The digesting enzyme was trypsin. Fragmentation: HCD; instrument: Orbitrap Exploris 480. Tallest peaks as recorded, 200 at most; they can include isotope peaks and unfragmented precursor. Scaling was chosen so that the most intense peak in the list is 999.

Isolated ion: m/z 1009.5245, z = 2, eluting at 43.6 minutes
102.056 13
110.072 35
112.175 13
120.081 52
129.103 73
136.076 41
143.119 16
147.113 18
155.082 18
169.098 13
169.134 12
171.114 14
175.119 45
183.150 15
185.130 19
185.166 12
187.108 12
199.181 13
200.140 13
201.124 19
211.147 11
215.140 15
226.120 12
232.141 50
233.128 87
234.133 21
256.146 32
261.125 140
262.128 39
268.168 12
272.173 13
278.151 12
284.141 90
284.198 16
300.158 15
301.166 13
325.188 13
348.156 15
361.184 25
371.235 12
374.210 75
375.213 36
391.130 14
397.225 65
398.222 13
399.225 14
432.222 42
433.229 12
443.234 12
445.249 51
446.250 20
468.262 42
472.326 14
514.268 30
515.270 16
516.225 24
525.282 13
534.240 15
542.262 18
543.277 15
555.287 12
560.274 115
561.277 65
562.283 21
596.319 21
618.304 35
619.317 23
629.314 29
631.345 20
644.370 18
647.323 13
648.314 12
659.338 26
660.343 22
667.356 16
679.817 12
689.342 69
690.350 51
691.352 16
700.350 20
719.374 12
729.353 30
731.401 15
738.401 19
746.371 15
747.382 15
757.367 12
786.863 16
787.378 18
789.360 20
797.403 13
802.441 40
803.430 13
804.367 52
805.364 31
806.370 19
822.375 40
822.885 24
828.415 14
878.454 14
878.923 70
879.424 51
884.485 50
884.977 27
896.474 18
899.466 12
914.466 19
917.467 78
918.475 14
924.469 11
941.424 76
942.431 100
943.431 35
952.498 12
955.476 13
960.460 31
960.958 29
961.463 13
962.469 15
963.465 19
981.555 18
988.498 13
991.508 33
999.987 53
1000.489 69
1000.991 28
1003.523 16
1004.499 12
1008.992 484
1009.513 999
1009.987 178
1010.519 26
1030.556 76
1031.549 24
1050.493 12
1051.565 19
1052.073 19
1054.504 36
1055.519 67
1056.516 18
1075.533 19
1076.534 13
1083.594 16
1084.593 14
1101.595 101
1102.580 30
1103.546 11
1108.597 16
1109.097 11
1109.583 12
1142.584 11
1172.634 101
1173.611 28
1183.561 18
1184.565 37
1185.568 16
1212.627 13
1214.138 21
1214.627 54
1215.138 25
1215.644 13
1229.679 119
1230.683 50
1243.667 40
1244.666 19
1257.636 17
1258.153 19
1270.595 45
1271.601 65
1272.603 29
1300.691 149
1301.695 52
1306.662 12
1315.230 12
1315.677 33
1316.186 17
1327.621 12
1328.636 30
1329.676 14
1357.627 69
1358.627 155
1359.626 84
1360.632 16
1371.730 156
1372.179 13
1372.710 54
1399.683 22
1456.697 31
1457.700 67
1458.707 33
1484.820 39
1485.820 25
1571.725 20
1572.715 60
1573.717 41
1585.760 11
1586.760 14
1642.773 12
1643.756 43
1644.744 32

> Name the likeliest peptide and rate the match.
SYPWLAGAAAIDASGEVLAR (confidence 99%)

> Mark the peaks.
y15+ (1371.730); y14+ (1300.691); y11+ (1101.595); y12+ (1172.634); b9+ (917.467); y10+ (1030.556); PWL internal (397.225); y14+ isotope (1301.695); y18++ (884.485); y1+ (175.119); PWLA internal (468.262); imm. Y (136.076); y8+ (802.441); y13+ (1243.667); y16+ (1484.820); b5-H2O+ (629.314); y16+ isotope (1485.820); b4-H2O+ (516.225); PWLAGA internal (596.319); b6-H2O+ (700.350); y13+ isotope (1244.666); y6+ (644.370); VLA internal (284.198); y11-H2O+ (1083.594); b3+ (348.156); y7+ (731.401); b4+ (534.240); AID internal (300.158); GEVL internal (399.225); y11-H2O+ isotope (1084.593); b9+ isotope (918.475); b8-H2O+ (828.415); PWLAG internal (525.282); b10+ (988.498); imm. E (102.056); b5+ (647.323); b7-H2O+ (757.367); y9-H2O+ (899.466)